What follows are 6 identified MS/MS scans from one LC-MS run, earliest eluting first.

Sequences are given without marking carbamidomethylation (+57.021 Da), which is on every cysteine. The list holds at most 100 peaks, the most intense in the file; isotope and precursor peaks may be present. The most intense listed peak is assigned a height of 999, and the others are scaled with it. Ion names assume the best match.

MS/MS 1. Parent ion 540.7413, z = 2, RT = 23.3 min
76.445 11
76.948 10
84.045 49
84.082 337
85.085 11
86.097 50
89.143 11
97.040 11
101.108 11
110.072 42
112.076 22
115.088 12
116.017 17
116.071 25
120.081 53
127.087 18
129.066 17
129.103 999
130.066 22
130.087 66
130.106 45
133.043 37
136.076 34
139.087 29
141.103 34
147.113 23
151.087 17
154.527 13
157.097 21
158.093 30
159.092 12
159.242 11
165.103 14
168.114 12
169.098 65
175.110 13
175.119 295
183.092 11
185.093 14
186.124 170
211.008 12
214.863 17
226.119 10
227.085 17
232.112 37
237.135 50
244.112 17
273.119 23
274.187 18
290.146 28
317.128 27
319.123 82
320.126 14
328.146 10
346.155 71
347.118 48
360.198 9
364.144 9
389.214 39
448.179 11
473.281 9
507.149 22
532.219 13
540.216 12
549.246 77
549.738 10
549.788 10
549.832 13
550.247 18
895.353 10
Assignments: 175.119 -> y1 +R, 290.146 -> y2 +D, 389.214 -> y3 +V, 549.246 -> y4 +C, 895.353 -> y6 +CW, 448.179 -> y6^2, 186.124 -> b2 +GK, 346.155 -> b3 +C, 158.093 -> y1-NH3, 273.119 -> y2-NH3, 168.114 -> b2-H2O, 169.098 -> b2-NH3, 328.146 -> b3-H2O, 507.149 -> CWC internal, 84.082 -> K-NH3 immonium, 101.108 -> K immonium, 133.043 -> C(cam) immonium, 159.092 -> W immonium, 85.085 -> K-NH3 immonium M+1
Top candidate: GKCWCVDR
Assignment confidence: confident, 99%
Bond coverage: 6 of 7
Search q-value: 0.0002
Residues the ladder does not order: G1-K2

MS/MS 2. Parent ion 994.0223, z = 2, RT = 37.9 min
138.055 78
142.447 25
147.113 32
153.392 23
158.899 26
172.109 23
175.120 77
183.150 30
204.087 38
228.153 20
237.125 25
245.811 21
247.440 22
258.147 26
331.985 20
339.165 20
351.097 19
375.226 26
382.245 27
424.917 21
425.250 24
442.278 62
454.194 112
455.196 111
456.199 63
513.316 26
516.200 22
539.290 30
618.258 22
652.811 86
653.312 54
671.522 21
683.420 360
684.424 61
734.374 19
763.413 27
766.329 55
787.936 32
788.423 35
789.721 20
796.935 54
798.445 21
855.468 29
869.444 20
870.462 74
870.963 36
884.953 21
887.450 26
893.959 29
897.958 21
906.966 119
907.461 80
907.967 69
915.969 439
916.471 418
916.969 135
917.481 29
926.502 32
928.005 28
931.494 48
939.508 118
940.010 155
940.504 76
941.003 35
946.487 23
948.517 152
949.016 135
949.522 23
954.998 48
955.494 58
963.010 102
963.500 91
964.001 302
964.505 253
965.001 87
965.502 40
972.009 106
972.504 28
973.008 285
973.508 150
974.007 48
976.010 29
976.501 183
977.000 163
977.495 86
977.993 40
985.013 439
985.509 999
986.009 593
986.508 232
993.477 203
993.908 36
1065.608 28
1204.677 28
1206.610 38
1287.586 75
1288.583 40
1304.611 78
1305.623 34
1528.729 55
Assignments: 175.120 -> y1 +R, 442.278 -> y4 +PLG, 513.316 -> y5 +A, 683.420 -> y7 +GL, 798.445 -> y8 +D, 855.468 -> y9 +G, 766.329 -> b6, 1304.611 -> b11, 652.811 -> b11^2, 906.966 -> b17^2, 425.250 -> y4-NH3, 1204.677 -> y12-NH3, 1287.586 -> b11-NH3, 1528.729 -> b14-NH3, 869.444 -> b16-H2O^2, 897.958 -> b17-H2O^2, 985.013 -> parent-H2O^2, 985.509 -> parent-NH3^2, 539.290 -> PLRGD internal, 653.312 -> b11^2 M+1, 684.424 -> y7 M+1, 907.461 -> b17^2 M+1, 907.967 -> b17^2 M+2, 986.009 -> parent-NH3^2 M+1, 986.508 -> parent-NH3^2 M+2, 1288.583 -> b11-NH3 M+1, 1305.623 -> b11 M+1
Top candidate: GQTCYRPLRGDGLAPLGR
Assignment confidence: fairly confident, 90%
Bond coverage: 7 of 17
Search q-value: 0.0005
Residues the ladder does not order: G1-R6, P7-R9, G12-L13, P15-G17

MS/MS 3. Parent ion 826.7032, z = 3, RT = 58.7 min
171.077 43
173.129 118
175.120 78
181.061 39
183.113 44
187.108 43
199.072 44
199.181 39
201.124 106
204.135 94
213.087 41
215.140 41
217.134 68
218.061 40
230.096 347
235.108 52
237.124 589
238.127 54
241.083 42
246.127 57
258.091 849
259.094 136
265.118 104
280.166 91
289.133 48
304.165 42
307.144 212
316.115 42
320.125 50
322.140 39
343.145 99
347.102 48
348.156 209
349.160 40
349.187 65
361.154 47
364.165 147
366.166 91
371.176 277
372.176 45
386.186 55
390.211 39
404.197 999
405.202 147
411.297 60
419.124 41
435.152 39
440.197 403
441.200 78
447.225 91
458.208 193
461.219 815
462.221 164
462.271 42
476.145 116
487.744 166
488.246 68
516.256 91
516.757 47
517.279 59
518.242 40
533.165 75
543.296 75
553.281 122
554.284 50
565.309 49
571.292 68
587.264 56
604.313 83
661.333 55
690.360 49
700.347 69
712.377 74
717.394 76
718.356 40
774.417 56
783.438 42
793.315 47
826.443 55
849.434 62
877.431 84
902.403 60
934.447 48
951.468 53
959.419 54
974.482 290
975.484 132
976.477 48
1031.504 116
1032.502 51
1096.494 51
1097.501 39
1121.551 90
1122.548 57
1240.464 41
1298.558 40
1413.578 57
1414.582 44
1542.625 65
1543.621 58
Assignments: 175.120 -> y1 +R, 565.309 -> y4 +NYL, 712.377 -> y5 +F, 849.434 -> y6 +H, 1096.494 -> y8 +SC, 1298.558 -> y10 +SD, 1413.578 -> y11 +D, 1542.625 -> y12 +E, 543.296 -> b5-H2O, 690.360 -> b6-H2O, 1097.501 -> y8 M+1, 1414.582 -> y11 M+1, 1543.621 -> y12 M+1
Top candidate: IKFGDFDIEDSDSCHFNYLR
Assignment confidence: fairly confident, 90%
Bond coverage: 8 of 19
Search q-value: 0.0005
Residues the ladder does not order: I1-I8, S11-D12, S13-C14, N17-L19

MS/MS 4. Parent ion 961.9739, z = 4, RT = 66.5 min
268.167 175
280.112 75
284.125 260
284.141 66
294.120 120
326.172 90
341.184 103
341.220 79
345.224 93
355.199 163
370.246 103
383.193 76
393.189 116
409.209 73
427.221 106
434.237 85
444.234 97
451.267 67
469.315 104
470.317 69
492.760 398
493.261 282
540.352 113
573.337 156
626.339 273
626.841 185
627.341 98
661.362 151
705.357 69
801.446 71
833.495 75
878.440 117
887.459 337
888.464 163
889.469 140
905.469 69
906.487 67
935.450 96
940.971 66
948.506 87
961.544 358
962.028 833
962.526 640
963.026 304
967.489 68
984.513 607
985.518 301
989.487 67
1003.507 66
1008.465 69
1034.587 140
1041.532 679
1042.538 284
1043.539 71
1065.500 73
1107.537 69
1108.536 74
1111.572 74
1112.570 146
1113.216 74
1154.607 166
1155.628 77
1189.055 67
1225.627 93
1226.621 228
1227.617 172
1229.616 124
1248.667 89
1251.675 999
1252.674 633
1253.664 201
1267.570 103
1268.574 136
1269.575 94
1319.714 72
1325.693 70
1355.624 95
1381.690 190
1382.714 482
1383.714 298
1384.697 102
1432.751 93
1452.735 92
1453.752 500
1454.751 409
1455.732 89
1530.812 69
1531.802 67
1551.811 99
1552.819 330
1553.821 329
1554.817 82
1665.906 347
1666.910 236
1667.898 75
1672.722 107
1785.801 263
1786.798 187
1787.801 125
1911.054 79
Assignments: 434.237 -> y4, 661.362 -> y6 +NI, 887.459 -> y8 +PE, 444.234 -> y8^2, 984.513 -> y9 +P, 492.760 -> y9^2, 1041.532 -> y10 +G, 1154.607 -> y11 +L, 1251.675 -> y12 +P, 626.339 -> y12^2, 1672.722 -> b15, 1785.801 -> b16 +L, 967.489 -> y9-NH3, 268.167 -> PLG internal, 284.125 -> PEG internal, 326.172 -> PVE internal, 383.193 -> PEGV internal, 427.221 -> PVET internal, 493.261 -> y9^2 M+1, 626.841 -> y12^2 M+1, 627.341 -> y12^2 M+2, 888.464 -> y8 M+1, 889.469 -> y8 M+2, 985.518 -> y9 M+1, 1042.538 -> y10 M+1, 1043.539 -> y10 M+2, 1252.674 -> y12 M+1, 1786.798 -> b16 M+1, 1787.801 -> b16 M+2
Top candidate: VACTSSQGPSSWTHWLPVETPEGVPLGPPENISATR
Assignment confidence: fairly confident, 90%
Bond coverage: 9 of 35
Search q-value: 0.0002
Residues the ladder does not order: V1-W15, P17-V24, P29-E30, N31-I32, S33-R36
Probably co-isolated: KQIVAGVNYFLDVELGR (2+, m/z 961.03): 345.224 -> y3, 370.246 -> b3, 469.315 -> b4, 540.352 -> b5, 573.337 -> y5, 801.446 -> y7, 1225.627 -> y10, 1551.811 -> y14

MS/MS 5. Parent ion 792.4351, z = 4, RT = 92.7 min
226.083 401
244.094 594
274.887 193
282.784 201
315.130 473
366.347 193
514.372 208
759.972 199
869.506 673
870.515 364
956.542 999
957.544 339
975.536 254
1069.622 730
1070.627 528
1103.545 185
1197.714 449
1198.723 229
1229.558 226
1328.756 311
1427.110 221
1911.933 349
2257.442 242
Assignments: 514.372 -> y4, 869.506 -> y7 +PEE, 956.542 -> y8 +S, 1069.622 -> y9 +L, 1197.714 -> y10 +K, 1328.756 -> y11 +M, 244.094 -> b2 +NE, 315.130 -> b3 +A, 226.083 -> b2-H2O, 870.515 -> y7 M+1, 957.544 -> y8 M+1, 1070.627 -> y9 M+1, 1198.723 -> y10 M+1
Top candidate: NEALAALLRDGETLEELMKLSPEELLLR
Assignment confidence: fairly confident, 90%
Bond coverage: 8 of 27
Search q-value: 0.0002
Residues the ladder does not order: N1-E2, L4-L17, P22-E24, L25-R28

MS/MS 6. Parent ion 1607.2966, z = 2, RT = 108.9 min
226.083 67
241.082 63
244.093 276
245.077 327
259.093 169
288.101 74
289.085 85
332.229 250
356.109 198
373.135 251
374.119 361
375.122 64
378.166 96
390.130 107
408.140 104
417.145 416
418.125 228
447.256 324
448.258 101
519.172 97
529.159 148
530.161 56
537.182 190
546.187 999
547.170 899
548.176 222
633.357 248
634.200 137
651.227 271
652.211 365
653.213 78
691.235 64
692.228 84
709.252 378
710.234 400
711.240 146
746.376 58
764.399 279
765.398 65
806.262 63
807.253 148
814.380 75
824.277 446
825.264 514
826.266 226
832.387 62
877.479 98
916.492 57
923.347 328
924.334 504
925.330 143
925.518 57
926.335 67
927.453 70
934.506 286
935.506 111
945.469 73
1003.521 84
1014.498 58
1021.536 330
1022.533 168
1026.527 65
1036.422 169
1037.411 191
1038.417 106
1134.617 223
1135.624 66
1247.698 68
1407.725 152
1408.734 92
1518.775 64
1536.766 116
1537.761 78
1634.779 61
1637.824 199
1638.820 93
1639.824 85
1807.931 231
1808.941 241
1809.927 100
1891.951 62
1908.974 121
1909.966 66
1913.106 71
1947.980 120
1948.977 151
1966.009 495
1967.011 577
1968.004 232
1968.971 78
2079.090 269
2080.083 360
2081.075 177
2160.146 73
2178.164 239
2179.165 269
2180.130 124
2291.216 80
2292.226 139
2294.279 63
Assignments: 332.229 -> y3 +GKK, 289.085 -> b2 +(ac)-MD, 418.125 -> b3 +E, 547.170 -> b4 +E, 710.234 -> b5 +Y, 825.264 -> b6 +D, 924.334 -> b7 +V, 1037.411 -> b8 +I, 916.492 -> y9-NH3, 1003.521 -> y10-NH3, 1518.775 -> y14-NH3, 1947.980 -> y19-NH3, 2160.146 -> y21-NH3, 529.159 -> b4-H2O, 692.228 -> b5-H2O, 807.253 -> b6-H2O, 390.130 -> a3, 519.172 -> a4, 356.109 -> DEE-H2O internal, 374.119 -> DEE internal, 378.166 -> YDV internal, 408.140 -> EYD internal, 537.182 -> DEEY internal, 375.122 -> DEE internal M+1, 530.161 -> b4-H2O M+1, 548.176 -> b4 M+1, 711.240 -> b5 M+1, 826.266 -> b6 M+1, 925.330 -> b7 M+1, 926.335 -> b7 M+2, 1038.417 -> b8 M+1, 1948.977 -> y19-NH3 M+1
Top candidate: (ac)-MDEEYDVIVLGTGLTECILSGIMSVNGKK
Assignment confidence: fairly confident, 90%
Bond coverage: 8 of 28
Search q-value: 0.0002
Residues the ladder does not order: M1-D2, V9-N26, G27-K29

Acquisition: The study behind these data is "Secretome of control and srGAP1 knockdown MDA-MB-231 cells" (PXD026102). This one is from Homo sapiens. Recorded for this sample: strain: MDA-MB-231; material: conditioned medium (secretome); health: breast cancer; time: 48 h conditioning. Peptides were generated by digestion with trypsin. Recorded on Q Exactive HF.